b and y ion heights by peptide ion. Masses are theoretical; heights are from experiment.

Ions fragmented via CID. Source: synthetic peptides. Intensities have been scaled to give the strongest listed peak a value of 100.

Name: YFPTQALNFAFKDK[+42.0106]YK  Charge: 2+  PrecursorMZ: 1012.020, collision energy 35
#1 480.282 | 5 = y(3)
#2 595.309 | 4 = y(4)
#3 637.298 | 2 = b(5)
#4 693.874 | 2 = y(11)++
#5 708.335 | 4 = b(6)
#6 723.404 | 6 = y(5)
#7 757.904 | 2 = y(12)++
#8 808.428 | 2 = y(13)++
#9 821.419 | 3 = b(7)
#10 856.954 | 100 = y(14)++
#11 870.472 | 7 = y(6)
#12 930.488 | 8 = y(15)++
#13 935.462 | 2 = b(8)
#14 938.967 | 5 = b(15)++
#15 941.509 | 10 = y(7)
#16 1082.531 | 1 = b(9)
#17 1088.578 | 7 = y(8)
#18 1153.568 | 4 = b(10)
#19 1202.620 | 14 = y(9)
#20 1300.636 | 2 = b(11)
#21 1315.704 | 8 = y(10)
#22 1386.742 | 10 = y(11)
#23 1514.800 | 2 = y(12)
#24 1543.758 | 3 = b(13)
#25 1615.848 | 2 = y(13)
#26 1712.901 | 4 = y(14)
#27 1713.864 | 2 = b(14)
#28 1876.927 | 1 = b(15)

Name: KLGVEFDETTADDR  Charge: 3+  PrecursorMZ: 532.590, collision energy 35
#1 175.119 | 7 = y(1)
#2 203.090 | 1 = y(3)++
#3 238.609 | 2 = y(4)++
#4 242.186 | 2 = b(2)
#5 289.132 | 26 = y(5)++
#6 290.146 | 26 = y(2)
#7 339.656 | 15 = y(6)++
#8 395.211 | 5 = b(7)++
#9 398.276 | 13 = b(4)
#10 404.178 | 3 = y(7)++
#11 405.173 | 54 = y(3)
#12 459.732 | 14 = b(8)++
#13 461.691 | 2 = y(8)++
#14 476.210 | 100 = y(4)
#15 510.256 | 54 = b(9)++
#16 527.319 | 6 = b(5)
#17 560.780 | 31 = b(10)++
#18 577.258 | 60 = y(5)
#19 596.298 | 21 = b(11)++
#20 599.747 | 6 = y(10)++
#21 649.281 | 2 = y(11)++
#22 653.812 | 9 = b(12)++
#23 674.387 | 8 = b(6)
#24 677.792 | 5 = y(12)++
#25 678.305 | 25 = y(6)
#26 711.325 | 2 = b(13)++
#27 734.334 | 10 = y(13)++
#28 789.414 | 14 = b(7)
#29 807.348 | 3 = y(7)
#30 918.457 | 16 = b(8)
#31 1019.504 | 12 = b(9)

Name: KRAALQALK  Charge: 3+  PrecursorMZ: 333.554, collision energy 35
#1 147.113 | 32 = y(1)
#2 230.150 | 4 = y(4)++
#3 260.197 | 12 = y(2)
#4 270.684 | 24 = b(5)++
#5 286.692 | 4 = y(5)++
#6 322.211 | 100 = y(6)++
#7 370.232 | 28 = b(7)++
#8 426.774 | 44 = b(8)++
#9 427.278 | 20 = b(4)
#10 435.780 | 44 = y(8)++
#11 459.293 | 32 = y(4)
#12 540.362 | 4 = b(5)

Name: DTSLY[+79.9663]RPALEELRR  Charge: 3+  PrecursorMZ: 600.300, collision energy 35
#1 175.119 | 4 = y(1)
#2 217.082 | 4 = b(2)
#3 222.656 | 12 = y(3)++
#4 287.177 | 21 = y(4)++
#5 351.698 | 12 = y(5)++
#6 408.668 | 33 = b(6)++
#7 444.304 | 8 = y(3)
#8 492.713 | 21 = b(8)++
#9 570.336 | 17 = y(9)++
#10 691.851 | 79 = y(10)++
#11 702.389 | 4 = y(5)
#12 734.840 | 4 = b(12)++
#13 748.393 | 54 = y(11)++
#14 791.909 | 100 = y(12)++
#15 812.890 | 38 = b(13)++
#16 816.329 | 4 = b(6)
#17 984.419 | 8 = b(8)
#18 1097.503 | 4 = b(9)
#19 1226.545 | 4 = b(10)
#20 1355.588 | 4 = b(11)

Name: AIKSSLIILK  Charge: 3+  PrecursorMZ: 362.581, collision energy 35
#1 147.113 | 6 = y(1)
#2 157.115 | 10 = b(3)++
#3 185.128 | 28 = b(2)
#4 187.144 | 14 = y(3)++
#5 243.686 | 38 = y(4)++
#6 244.147 | 9 = b(5)++
#7 260.197 | 18 = y(2)
#8 300.689 | 32 = b(6)++
#9 313.223 | 2 = b(3)
#10 343.744 | 29 = y(6)++
#11 373.281 | 100 = y(3)
#12 400.255 | 2 = b(4)
#13 413.773 | 10 = b(8)++
#14 451.308 | 62 = y(8)++
#15 470.315 | 3 = b(9)++
#16 486.365 | 67 = y(4)
#17 487.287 | 25 = b(5)
#18 507.850 | 7 = y(9)++
#19 599.449 | 2 = y(5)
#20 600.372 | 65 = b(6)
#21 713.456 | 10 = b(7)

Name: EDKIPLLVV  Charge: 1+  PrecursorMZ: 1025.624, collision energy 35
#1 373.172 | 4 = b(3)
#2 486.256 | 16 = b(4)
#3 540.376 | 84 = y(5)
#4 583.309 | 3 = b(5)
#5 653.460 | 9 = y(6)
#6 696.393 | 12 = b(6)
#7 781.555 | 18 = y(7)
#8 809.477 | 48 = b(7)
#9 896.582 | 6 = y(8)
#10 908.545 | 100 = b(8)

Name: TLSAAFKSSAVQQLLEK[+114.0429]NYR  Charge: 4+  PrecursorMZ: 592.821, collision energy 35
#1 215.139 | 3 = b(2)
#2 468.749 | 2 = y(6)++
#3 642.346 | 1 = y(15)+++
#4 653.349 | 2 = y(9)++
#5 666.025 | 2 = y(16)+++
#6 689.704 | 5 = y(17)+++
#7 702.883 | 1 = y(10)++
#8 719.409 | 100 = b(7)
#9 756.410 | 1 = y(19)+++
#10 823.406 | 1 = y(5)
#11 825.434 | 1 = y(13)++

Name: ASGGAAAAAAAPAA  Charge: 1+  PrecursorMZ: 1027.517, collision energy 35
#1 486.231 | 2 = b(7)
#2 542.293 | 2 = y(7)
#3 557.268 | 8 = b(8)
#4 628.305 | 12 = b(9)
#5 699.342 | 33 = b(10)
#6 770.379 | 100 = b(11)
#7 867.432 | 2 = b(12)
#8 869.448 | 1 = y(12)
#9 938.469 | 6 = b(13)

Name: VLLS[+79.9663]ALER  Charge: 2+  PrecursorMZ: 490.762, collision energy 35
#1 175.119 | 27 = y(1)
#2 213.160 | 55 = b(2)
#3 244.645 | 5 = y(4)++
#4 304.162 | 23 = y(2)
#5 326.244 | 17 = b(3)
#6 328.144 | 15 = y(5)++
#7 384.686 | 36 = y(6)++
#8 417.246 | 31 = y(3)
#9 441.228 | 100 = y(7)++
#10 564.279 | 7 = b(5)
#11 655.281 | 40 = y(5)
#12 677.363 | 3 = b(6)
#13 768.365 | 89 = y(6)
#14 806.406 | 8 = b(7)
#15 881.449 | 16 = y(7)